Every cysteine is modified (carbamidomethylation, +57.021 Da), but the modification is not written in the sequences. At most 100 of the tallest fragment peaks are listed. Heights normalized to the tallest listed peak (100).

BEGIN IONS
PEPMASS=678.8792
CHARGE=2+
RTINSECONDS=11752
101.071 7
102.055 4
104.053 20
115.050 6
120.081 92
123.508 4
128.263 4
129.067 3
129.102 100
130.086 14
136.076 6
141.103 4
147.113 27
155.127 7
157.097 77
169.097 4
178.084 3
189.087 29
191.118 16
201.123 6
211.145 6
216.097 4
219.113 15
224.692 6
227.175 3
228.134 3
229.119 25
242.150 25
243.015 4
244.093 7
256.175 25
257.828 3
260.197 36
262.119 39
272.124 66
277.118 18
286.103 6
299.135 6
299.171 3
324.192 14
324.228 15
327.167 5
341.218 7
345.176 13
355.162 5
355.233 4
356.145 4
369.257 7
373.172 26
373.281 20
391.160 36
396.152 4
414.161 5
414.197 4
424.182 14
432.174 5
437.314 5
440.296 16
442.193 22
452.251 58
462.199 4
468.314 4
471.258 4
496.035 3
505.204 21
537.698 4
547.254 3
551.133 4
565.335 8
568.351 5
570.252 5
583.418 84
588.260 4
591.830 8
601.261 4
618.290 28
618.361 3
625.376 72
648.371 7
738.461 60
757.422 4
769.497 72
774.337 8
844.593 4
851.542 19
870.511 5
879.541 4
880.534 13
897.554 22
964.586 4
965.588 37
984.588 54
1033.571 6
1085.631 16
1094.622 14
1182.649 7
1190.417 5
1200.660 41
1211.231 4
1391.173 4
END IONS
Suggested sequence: [Carbamyl]-LDTSQWPLLLK - 0.99
PTMs: carbamylation on the N-terminus
Formula: C63H101N15O18
Calculated mass: 1355.7449 Da
Error: -0.8 ppm
Matched intensity: 48%
Neutral mass: 1355.744 Da
Stretches of unproven order: P7-L8
Assignments:
101.071: Imm-Q
129.102: a1
130.086: y1-NH3
147.113: y1
157.097: b1
189.087: int(TS)
211.145: int(PL)
216.097: int(SQ)
227.175: int(LL)
260.197: y2
272.124: b2
324.228: int(PLL)
345.176: a3
355.162: b3-H2O
373.172: b3
373.281: y3
432.174: int(DTSQ)
437.314: int(PLLL)
442.193: b4-H2O
570.252: b5-H2O
583.418: y5
588.260: b5
591.830: y10-H2O²⁺
769.497: y6
774.337: b6
880.534: y7-NH3
897.554: y7
984.588: y8
1085.631: y9
1182.649: y10-H2O
1200.660: y10

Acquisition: The specimen is from Homo sapiens. Digestion of the proteins employed trypsin. Fragmentation was carried out by HCD.